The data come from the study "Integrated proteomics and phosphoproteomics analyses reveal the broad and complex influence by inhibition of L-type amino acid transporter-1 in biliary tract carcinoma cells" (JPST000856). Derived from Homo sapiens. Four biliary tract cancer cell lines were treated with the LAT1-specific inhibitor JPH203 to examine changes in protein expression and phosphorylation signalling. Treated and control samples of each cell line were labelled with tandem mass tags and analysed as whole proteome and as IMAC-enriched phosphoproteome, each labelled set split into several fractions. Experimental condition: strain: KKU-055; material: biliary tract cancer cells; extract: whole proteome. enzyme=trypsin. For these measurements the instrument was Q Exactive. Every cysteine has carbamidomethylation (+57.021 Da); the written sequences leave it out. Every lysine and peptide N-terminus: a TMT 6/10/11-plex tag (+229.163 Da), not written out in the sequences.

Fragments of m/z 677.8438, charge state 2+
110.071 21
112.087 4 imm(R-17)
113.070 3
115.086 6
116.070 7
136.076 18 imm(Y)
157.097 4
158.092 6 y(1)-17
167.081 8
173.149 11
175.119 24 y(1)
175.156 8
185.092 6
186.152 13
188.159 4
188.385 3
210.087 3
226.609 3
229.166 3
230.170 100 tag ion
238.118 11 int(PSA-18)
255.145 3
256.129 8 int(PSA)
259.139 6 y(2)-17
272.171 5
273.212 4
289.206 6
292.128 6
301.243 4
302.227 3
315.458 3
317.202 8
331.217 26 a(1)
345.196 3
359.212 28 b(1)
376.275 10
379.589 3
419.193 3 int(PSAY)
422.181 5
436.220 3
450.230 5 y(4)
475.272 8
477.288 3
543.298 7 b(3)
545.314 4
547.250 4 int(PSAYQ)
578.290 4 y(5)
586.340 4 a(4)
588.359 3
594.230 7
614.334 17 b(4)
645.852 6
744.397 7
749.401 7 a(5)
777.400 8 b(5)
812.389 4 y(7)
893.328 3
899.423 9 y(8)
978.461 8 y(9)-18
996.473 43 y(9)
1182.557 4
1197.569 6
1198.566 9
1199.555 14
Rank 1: EPSAYQSSTR (99%)
Theoretical neutral mass: 1353.6727 Da
Mass error: +0.2 ppm
Bond coverage: 7 of 9
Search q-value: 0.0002
From protein: Cyclin-dependent kinase 12 (CDK12, Q9NYV4)
Location: 281-290
Measured neutral mass: 1353.673 Da